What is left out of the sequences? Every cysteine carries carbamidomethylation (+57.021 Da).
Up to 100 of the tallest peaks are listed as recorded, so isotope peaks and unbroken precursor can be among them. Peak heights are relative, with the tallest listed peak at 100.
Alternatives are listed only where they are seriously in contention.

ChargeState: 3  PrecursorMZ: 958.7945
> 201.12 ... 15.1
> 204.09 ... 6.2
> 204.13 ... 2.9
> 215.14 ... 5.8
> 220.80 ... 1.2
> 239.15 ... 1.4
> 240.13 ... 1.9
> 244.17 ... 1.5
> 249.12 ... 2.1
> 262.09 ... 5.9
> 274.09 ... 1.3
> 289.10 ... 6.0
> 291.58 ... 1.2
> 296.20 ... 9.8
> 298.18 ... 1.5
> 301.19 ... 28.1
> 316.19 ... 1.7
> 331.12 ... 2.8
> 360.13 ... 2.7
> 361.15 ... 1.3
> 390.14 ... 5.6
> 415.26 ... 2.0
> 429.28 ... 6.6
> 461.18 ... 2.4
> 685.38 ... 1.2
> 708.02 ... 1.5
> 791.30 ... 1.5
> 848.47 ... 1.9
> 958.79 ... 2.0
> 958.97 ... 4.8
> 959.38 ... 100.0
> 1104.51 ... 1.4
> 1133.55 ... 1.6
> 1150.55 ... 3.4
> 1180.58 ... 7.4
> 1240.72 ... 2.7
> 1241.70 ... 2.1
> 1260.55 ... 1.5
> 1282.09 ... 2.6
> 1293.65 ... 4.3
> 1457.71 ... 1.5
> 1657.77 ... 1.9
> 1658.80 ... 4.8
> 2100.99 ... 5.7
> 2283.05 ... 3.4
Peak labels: b2 = 201.12 | y2 = 204.13 | internal TI = 215.14 | internal TC = 262.09 | internal CQ = 289.10 | b3-H2O = 296.20 | internal TIT-H2O = 298.18 | y3 = 301.19 | internal TIT = 316.19 | internal SQD = 331.12 | internal CQA = 360.13 | internal TCQ = 390.14 | b4 = 415.26 | y4 = 429.28 | internal TCQA = 461.18 | b10 = 1104.51 | y19++ = 1150.55 | y9 = 1180.58 | y10 = 1293.65 | y17 = 2100.99 | y19-NH3 = 2283.05
Putative peptide: VTITCQASQDISNYLNW[+31.9898]YQQKPGK
Posterior probability: 0.85
PTMs: dioxidation on W17; Theoretical neutral mass: 2873.3654 Da; Intensity explained: 45%; Cleavages seen: 10 of 23; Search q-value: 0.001; Species: Homo sapiens; Order taken from the database: V1-T2, I3-T4, Q6-A7, S8-D10, I11-Y14, N16-Q20, G23-K24

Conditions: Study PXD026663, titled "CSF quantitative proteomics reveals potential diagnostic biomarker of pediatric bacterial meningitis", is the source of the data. The sample was sourced from Homo sapiens. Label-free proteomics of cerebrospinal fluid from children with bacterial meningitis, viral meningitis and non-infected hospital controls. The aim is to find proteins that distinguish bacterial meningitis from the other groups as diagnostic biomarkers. Sample conditions: material: cerebrospinal fluid. Digestion of the proteins employed trypsin. Which instrument? Q Exactive. These are deconvoluted peaks, so an ion of higher charge, the precursor included, can appear at its 1+ m/z.